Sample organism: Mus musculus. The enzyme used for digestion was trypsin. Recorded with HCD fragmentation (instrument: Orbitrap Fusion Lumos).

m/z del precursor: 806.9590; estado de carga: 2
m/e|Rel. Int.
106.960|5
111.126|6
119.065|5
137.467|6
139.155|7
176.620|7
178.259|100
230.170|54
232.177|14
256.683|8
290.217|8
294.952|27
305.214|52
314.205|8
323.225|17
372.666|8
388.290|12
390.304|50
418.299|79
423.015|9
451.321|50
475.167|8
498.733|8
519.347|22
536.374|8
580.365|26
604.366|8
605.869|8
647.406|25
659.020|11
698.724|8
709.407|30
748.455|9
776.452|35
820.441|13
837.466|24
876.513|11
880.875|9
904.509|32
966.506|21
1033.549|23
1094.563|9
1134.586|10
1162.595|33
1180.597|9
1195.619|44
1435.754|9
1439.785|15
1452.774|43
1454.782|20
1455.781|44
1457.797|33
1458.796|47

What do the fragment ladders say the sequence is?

The precursor ion at m/z 806.9590 carries charge 2+, so its neutral mass is 1611.903 Da.

The y ions, taken from the C-terminus, build up from water plus a proton (19.018):
y1 451.321: +432.303 = K(+304.21)
y2 580.365: +129.044 = E
y3 709.407: +129.042 = E
y4 837.466: +128.059 = Q
y5 966.506: +129.040 = E
y6 1094.563: +128.057 = Q
y7 1195.619: +101.056 = T
Going from the last y ion to the whole peptide (MH+): 417.29 = L/I with the terminal +304.21

b-ion ladder, read starting at the N-terminus, from a single proton (1.007):
b1 418.299: +417.292 = L/I with the terminal +304.21
b2 519.347: +101.048 = T
b3 647.406: +128.059 = Q
b4 776.452: +129.046 = E
b5 904.509: +128.057 = Q
b6 1033.549: +129.040 = E
b7 1162.595: +129.046 = E
From the end of the b ladder to the whole peptide (MH+, less water): 432.31 = K(+304.21)

The peptide in the match is (tmtpro)-ITQEQEEK(tmtpro), at 1611.896 Da by calculation. The ladders do not distinguish L from I.

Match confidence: 0.99
Ion assignments: 305.214 tag ion, 390.304 a1, 418.299 b1, 451.321 y1, 519.347 b2, 580.365 y2, 647.406 b3, 709.407 y3, 748.455 a4, 776.452 b4, 820.441 y4-NH3, 837.466 y4, 876.513 a5, 904.509 b5, 966.506 y5, 1033.549 b6, 1094.563 y6, 1162.595 b7, 1195.619 y7